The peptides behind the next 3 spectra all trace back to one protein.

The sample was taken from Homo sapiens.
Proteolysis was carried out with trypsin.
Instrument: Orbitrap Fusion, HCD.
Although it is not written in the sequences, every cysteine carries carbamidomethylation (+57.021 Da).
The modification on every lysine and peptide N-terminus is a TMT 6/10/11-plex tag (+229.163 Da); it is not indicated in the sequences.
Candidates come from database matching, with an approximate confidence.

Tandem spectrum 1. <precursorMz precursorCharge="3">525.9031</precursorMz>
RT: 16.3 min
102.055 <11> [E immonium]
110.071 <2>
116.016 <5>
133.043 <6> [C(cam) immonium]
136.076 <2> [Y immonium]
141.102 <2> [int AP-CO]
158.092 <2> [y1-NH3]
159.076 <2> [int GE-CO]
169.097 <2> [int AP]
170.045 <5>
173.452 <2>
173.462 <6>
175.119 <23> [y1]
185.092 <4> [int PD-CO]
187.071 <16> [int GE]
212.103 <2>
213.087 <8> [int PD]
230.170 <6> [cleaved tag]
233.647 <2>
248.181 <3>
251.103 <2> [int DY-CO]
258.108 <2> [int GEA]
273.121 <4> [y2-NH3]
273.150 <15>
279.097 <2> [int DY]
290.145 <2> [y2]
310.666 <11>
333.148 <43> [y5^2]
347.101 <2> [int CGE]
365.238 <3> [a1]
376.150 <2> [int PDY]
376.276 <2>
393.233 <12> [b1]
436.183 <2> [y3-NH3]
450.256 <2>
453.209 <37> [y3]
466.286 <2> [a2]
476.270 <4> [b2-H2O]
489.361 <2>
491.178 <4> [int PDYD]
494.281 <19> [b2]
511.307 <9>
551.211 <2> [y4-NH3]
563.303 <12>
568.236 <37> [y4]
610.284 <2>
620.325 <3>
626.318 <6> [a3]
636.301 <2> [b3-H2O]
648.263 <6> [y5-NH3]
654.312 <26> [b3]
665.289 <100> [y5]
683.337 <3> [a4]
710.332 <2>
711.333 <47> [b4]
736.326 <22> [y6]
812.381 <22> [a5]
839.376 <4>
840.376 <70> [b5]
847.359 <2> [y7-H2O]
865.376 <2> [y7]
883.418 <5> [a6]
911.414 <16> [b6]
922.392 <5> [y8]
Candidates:
1. YTCGEAPDYDR | almost certain, 99%

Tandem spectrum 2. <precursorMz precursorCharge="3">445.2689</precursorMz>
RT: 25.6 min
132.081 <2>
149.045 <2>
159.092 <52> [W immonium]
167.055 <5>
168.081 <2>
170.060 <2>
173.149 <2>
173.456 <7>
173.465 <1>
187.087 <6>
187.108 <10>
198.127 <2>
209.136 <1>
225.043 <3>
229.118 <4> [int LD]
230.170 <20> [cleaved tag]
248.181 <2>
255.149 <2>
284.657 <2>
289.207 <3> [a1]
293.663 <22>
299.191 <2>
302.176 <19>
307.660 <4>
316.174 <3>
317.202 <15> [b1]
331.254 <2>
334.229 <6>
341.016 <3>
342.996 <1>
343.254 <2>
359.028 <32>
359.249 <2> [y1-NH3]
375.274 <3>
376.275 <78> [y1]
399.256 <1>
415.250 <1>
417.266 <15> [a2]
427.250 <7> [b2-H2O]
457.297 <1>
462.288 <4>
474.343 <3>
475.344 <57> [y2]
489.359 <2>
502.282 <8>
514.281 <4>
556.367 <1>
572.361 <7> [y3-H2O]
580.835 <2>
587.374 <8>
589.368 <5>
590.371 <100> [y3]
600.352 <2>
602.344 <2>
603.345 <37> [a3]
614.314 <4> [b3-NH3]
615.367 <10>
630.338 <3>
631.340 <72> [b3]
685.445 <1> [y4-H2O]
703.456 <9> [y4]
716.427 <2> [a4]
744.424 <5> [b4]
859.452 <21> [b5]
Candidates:
1. SQWLDVK | almost certain, 99%

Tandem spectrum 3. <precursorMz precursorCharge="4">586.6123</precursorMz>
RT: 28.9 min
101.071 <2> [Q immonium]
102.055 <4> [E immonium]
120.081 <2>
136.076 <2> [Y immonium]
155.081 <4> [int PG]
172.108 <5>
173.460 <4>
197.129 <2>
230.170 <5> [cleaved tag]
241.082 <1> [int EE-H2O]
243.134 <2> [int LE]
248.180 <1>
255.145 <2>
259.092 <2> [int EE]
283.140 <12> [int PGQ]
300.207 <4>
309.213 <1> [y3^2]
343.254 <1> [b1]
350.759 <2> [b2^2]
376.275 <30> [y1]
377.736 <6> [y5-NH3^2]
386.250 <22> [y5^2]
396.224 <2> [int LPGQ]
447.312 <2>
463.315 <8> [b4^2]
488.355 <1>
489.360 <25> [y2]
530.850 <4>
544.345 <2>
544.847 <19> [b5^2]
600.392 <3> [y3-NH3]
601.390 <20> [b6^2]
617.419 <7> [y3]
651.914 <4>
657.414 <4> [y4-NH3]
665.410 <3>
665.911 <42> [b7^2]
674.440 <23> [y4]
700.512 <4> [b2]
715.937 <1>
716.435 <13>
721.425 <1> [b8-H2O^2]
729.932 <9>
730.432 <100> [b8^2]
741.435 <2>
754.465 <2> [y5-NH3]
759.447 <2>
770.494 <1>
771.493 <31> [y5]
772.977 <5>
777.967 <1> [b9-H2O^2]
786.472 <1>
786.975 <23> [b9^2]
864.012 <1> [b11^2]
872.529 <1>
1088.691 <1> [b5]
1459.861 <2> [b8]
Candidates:
1. LKPQYLEELPGQLK | almost certain, 99%

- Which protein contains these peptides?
  Glutathione S-transferase Mu 3 (GSTM3, P21266).

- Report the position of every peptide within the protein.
  YTCGEAPDYDR (37-47), SQWLDVK (48-54), LKPQYLEELPGQLK (127-140).

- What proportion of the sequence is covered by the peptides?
  They cover 14% of the protein, 32 of its 225 residues.